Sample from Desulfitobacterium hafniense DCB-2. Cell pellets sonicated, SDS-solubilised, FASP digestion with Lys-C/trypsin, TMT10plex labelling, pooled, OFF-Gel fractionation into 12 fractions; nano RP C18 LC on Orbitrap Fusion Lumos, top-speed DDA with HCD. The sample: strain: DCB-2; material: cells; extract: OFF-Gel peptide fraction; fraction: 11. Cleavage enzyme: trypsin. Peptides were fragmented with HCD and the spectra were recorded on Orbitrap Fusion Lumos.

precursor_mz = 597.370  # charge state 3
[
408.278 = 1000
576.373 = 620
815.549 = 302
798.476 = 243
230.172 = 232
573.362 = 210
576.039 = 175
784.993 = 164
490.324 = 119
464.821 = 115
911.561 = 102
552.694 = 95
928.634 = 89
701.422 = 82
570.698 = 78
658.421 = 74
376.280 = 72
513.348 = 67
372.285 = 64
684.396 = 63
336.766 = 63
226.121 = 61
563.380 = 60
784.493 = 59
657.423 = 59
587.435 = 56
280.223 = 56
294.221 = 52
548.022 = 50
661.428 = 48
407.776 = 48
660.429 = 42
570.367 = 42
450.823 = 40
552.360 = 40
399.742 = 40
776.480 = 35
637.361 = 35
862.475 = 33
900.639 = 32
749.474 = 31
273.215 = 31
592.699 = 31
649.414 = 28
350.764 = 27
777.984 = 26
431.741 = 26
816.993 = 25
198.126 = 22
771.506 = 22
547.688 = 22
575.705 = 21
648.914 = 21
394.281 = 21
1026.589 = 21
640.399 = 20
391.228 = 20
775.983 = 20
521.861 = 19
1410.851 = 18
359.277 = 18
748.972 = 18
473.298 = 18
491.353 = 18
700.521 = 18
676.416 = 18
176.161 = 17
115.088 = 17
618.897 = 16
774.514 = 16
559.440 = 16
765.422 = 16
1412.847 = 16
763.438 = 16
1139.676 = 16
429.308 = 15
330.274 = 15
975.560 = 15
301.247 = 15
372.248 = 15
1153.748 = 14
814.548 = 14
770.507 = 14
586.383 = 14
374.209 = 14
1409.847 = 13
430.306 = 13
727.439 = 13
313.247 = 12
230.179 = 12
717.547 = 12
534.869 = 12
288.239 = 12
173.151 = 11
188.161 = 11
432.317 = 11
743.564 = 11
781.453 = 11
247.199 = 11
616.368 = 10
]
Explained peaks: 230.172 is intact tag, 294.221 is b1²⁺, 350.764 is b2²⁺, 376.280 is y1, 399.742 is y5-CH4SO²⁺, 408.278 is b3²⁺, 431.741 is y5²⁺, 464.821 is b4²⁺, 473.298 is y2-NH3, 490.324 is y2, 513.348 is b5²⁺, 559.440 is a1, 573.362 is y3-CH4SO, 576.039 is parent-CH4SO³⁺, 587.435 is b1, 637.361 is y3, 700.521 is b2, 701.422 is y4-CH4SO, 765.422 is y4, 798.476 is y5-CH4SO, 815.549 is b3, 862.475 is y5, 900.639 is a4, 911.561 is y6-CH4SO, 928.634 is b4, 975.560 is y6, 1026.589 is y7-CH4SO, 1139.676 is y8-CH4SO, 1153.748 is b6
Leading candidate: [TMT6plex]-K[TMT6plex]IDLPQM[Oxidation]NK[TMT6plex]
Confidence: 99%
Runners-up: n/a
Chemical formula: C71[13C]12H143N16[15N]3O21S
Bond coverage: 8 of 8
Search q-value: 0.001
Organism: Desulfitobacterium hafniense
Stretches of unproven order: none